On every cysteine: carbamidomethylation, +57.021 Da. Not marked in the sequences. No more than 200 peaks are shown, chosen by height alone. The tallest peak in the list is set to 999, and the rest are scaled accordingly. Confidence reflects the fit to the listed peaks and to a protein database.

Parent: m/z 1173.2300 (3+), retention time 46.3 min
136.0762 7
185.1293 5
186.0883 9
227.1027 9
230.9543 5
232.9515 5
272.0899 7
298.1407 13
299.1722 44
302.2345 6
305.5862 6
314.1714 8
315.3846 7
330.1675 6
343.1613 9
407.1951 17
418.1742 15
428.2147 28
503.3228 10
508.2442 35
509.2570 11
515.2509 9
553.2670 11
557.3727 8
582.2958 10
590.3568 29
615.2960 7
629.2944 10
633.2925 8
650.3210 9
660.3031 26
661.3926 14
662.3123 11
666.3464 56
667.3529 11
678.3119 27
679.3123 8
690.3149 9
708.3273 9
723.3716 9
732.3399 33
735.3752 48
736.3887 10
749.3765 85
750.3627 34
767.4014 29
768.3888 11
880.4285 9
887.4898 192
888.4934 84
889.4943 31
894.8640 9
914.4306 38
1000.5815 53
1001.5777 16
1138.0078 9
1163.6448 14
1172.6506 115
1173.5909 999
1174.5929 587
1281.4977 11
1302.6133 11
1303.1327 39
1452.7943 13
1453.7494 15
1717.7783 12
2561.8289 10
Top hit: WQQSQTRALSSDSFGEEQSTTYLPEASGSVLK
Probability: 60%
Observed mass: 3516.668 Da
Peaks accounted for: 503.3228 y5, 590.3568 y6, 661.3926 y7, 887.4898 y9, 1000.5815 y10, 1163.6448 y11, 298.1407 PEA internal, 136.0762 immonium Y, 888.4934 y9 isotope, 889.4943 y9 2nd isotope, 1001.5777 y10 isotope

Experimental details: The sample originates from Homo sapiens. Cleaved with trypsin. The fragments were produced by HCD.